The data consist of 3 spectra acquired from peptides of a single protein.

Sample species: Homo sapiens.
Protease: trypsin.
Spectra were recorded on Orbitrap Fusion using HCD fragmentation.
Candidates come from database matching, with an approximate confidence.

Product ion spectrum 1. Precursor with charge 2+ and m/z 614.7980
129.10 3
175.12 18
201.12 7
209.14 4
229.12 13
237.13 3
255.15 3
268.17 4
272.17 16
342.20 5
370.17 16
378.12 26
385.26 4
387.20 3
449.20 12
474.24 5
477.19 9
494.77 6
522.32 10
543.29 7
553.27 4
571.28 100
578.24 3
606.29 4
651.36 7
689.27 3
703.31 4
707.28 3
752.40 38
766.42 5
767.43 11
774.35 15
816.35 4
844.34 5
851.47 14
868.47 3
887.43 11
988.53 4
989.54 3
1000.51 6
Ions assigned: y1 175.12 | int(VT) 201.12 | int(HV-CO) 209.14 | int(HV) 237.13 | y2-NH3 255.15 | y2 272.17 | b3 378.12 | y3 385.26 | a4 449.20 | b4 477.19 | y8²⁺ 494.77 | y4 522.32 | y9²⁺ 543.29 | b5 578.24 | parent-NH3²⁺ 606.29 | y5 651.36 | b6-H2O 689.27 | b6 707.28 | y6 752.40 | b7 844.34 | y7 851.47 | y8 988.53
Call: C[+39.9949]PHVTEHIPR
How sure: 0.90

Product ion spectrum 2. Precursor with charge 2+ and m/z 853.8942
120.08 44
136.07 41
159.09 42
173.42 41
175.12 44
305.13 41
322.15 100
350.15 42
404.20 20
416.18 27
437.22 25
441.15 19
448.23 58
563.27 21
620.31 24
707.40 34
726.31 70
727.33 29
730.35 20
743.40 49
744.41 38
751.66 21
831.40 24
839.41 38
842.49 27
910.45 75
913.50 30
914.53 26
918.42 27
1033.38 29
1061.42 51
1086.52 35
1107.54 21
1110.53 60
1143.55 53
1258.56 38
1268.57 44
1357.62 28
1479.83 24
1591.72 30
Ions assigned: imm(F) 120.08 | imm(Y) 136.07 | imm(W) 159.09 | a2 322.15 | b2 350.15 | y11-H2O²⁺ 563.27 | y6 730.35 | y7 831.40 | y8 918.42 | y10 1086.52 | y11 1143.55 | y12 1258.56 | y13 1357.62
Call: WYVDGPASTAFQEHV
How sure: 0.99

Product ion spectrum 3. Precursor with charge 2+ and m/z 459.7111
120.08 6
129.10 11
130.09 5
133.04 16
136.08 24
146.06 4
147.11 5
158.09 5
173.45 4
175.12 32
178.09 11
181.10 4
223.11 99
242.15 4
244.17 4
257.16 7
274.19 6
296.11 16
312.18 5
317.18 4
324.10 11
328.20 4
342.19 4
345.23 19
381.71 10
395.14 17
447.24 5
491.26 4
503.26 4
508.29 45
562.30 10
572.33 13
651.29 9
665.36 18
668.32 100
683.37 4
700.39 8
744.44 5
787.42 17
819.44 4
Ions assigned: imm(C(cam)) 133.04 | imm(Y) 136.08 | y1-NH3 158.09 | y1 175.12 | a2 223.11 | y2-NH3 257.16 | y2 274.19 | int(YC[+57.0215]-CO) 296.11 | int(YC[+57.0215]) 324.10 | y3-NH3 328.20 | y3 345.23 | int(C[+57.0215]YA) 395.14 | y4-NH3 491.26 | y4 508.29 | y5-NH3 651.29 | y5 668.32
Call: SYC[+57.0215]YAVR
How sure: 0.99

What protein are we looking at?
Lanosterol synthase (LSS, P48449).

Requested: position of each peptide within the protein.
SYCYAVR (241-247), WYVDGPASTAFQEHV (348-362), CPHVTEHIPR (471-480).

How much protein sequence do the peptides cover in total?
Residues covered: 32; residues in the protein: 732; coverage: 4%.